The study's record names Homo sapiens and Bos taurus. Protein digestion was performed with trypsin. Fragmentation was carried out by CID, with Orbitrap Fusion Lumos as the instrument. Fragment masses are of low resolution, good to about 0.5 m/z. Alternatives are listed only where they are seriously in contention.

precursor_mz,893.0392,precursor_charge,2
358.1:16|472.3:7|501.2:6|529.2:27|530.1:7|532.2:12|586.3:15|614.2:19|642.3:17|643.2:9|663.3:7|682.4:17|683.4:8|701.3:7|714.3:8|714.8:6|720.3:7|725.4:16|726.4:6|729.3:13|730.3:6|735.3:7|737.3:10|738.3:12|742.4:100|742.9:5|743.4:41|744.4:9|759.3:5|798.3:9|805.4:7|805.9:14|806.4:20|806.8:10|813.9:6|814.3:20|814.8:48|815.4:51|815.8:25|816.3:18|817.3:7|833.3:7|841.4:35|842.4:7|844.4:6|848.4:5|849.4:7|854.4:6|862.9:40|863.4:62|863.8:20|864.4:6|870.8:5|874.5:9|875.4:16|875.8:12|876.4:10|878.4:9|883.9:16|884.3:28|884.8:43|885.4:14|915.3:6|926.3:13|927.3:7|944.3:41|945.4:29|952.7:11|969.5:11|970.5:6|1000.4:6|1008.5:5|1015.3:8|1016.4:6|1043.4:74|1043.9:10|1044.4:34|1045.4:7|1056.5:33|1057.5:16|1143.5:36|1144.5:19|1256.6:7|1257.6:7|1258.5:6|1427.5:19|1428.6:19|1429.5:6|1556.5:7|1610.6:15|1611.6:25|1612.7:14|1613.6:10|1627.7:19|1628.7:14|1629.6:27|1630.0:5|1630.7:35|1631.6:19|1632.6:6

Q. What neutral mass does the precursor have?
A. Multiplying (m/z − 1.00728) by 2 gives a neutral mass of 1784.064 Da.

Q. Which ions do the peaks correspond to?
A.
- y2 +K[TMT6plex]R, 532.2
- y4 +PL, 742.4
- y5 +V, 841.4
- y6 +Q, 969.5
- y7 +S, 1056.5
- y8 +S, 1143.5
- y9 +L, 1256.6
- y11^2+ +GN, 714.3
- b1 +[TMT6plex]-Q, 358.1
- b3 +GN, 529.2
- b4 +L, 642.3
- b5 +S, 729.3
- b6 +S, 816.3
- b7 +Q, 944.3
- b8 +V, 1043.4
- b11^2+ +PLK[TMT6plex], 805.9
- y4-NH3, 725.4
- b6-H2O, 798.3
- b7-H2O, 926.3
- a3, 501.2
- a4, 614.2
- a5, 701.3
- precursor-H2O^2+, 883.9
- precursor-NH3^2+, 884.8
- b3 isotope, 530.1
- b4 isotope, 643.2
- y4-NH3 isotope, 726.4
- b5 isotope, 730.3
- b6 isotope, 817.3
- y5 isotope, 842.4
- b7 isotope, 945.4
- y6 isotope, 970.5
- y7 isotope, 1057.5
- y8 isotope, 1144.5
- y9 isotope, 1257.6

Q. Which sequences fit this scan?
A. [TMT6plex]-QGNLSSQVPLK[TMT6plex]R
Estimated confidence: 99%
Not ruled out: none close

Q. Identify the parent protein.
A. DNA-dependent protein kinase catalytic subunit (PRKDC, P78527, Homo sapiens), residues 3148 to 3159.

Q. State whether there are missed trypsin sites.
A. 1, C-terminal to K11.

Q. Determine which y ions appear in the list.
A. y2, y4, y5, y6, y7, y8, y9 and y11.

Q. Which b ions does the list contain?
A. b1, b3, b4, b5, b6, b7, b8 and b11.